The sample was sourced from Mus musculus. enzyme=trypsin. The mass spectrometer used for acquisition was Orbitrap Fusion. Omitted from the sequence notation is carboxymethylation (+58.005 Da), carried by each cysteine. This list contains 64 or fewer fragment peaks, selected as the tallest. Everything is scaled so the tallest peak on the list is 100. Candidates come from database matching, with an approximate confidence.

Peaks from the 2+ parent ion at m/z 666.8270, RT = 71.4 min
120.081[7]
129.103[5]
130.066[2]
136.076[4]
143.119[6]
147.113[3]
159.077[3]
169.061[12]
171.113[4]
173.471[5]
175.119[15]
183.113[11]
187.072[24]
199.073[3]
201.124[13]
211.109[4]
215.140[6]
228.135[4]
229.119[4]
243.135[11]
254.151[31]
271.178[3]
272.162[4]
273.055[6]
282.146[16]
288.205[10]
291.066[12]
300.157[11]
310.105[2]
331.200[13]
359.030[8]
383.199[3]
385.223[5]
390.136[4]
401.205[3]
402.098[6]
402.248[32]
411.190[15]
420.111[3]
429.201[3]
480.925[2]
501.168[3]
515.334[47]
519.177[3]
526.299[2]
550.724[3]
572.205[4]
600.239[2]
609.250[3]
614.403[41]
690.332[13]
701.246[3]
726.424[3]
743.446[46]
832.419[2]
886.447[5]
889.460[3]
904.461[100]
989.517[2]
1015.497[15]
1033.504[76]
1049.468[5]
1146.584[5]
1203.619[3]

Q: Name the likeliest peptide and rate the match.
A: EGIECEVINLR
Assignment confidence: 99%
Not ruled out: n/a

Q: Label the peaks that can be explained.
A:
175.119  y1+
288.205  y2+
402.248  y3+
515.334  y4+
614.403  y5+
743.446  y6+
904.461  y7+
1033.504  y8+
1146.584  y9+
1203.619  y10+
187.072  b2+
300.157  b3+
429.201  b4+
271.178  y2-NH3+
385.223  y3-NH3+
726.424  y6-NH3+
886.447  y7-H2O+
1015.497  y8-H2O+
169.061  b2-H2O+
282.146  b3-H2O+
411.190  b4-H2O+
572.205  b5-H2O+
701.246  b6-H2O+
159.077  a2+
272.162  a3+
401.205  a4+
143.119  internal GI-CO
171.113  internal GI
201.124  internal EV-CO
211.109  internal EV-H2O
215.140  internal IE-CO
228.135  internal IN
229.119  internal EV
243.135  internal IE
273.055  internal EC-H2O
291.066  internal EC
390.136  internal CEV
402.098  internal ECE-H2O
420.111  internal ECE
519.177  internal ECEV

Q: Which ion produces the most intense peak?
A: The ion observed at m/z 904.461 is y7+. It represents the last 7 residues (CEVINLR), charge 1+.

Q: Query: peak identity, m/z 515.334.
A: Ion y4+ is the peak at m/z 515.334: the last 4 residues (INLR), charge 1+.

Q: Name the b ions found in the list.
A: b2, b3 and b4.

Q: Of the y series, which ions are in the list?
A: y1, y2, y3, y4, y5, y6, y7, y8, y9 and y10.